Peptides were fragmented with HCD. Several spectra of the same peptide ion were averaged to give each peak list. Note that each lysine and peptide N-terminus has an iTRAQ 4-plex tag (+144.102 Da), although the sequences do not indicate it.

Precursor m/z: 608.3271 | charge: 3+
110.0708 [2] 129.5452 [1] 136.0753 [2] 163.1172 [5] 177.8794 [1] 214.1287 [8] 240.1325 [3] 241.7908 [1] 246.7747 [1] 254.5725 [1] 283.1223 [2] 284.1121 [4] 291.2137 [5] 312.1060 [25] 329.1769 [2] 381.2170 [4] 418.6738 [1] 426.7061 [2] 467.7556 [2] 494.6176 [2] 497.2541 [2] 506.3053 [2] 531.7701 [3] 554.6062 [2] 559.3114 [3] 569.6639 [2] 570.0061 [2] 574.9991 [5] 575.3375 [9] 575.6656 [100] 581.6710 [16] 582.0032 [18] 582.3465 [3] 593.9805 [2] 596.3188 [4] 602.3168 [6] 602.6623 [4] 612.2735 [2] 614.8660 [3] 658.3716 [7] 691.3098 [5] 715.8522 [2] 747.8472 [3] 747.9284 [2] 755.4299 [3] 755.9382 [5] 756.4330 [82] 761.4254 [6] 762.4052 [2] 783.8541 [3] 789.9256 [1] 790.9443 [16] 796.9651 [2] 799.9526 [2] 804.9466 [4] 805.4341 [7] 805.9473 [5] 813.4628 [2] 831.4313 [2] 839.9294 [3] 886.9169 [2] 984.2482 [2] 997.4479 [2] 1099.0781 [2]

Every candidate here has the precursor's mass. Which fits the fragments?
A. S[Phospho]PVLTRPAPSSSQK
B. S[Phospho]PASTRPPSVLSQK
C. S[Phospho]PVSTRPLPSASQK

Best fit: C
Matching b and y ions: 5 for A, 4 for B and 10 for C.

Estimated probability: 98%
Fragment matches:
575.67,precursor-H3PO4 3+
756.43,y_13 2+
312.11,b_1
658.37,y_11 2+
602.32,precursor-H2O 3+
761.43,y_6
291.21,y_1
284.11,a_1
381.22,y_6 2+
531.77,b_8 2+
614.87,y_10 2+
506.31,y_3
747.93,y_13-NH3 2+
426.71,b_6 2+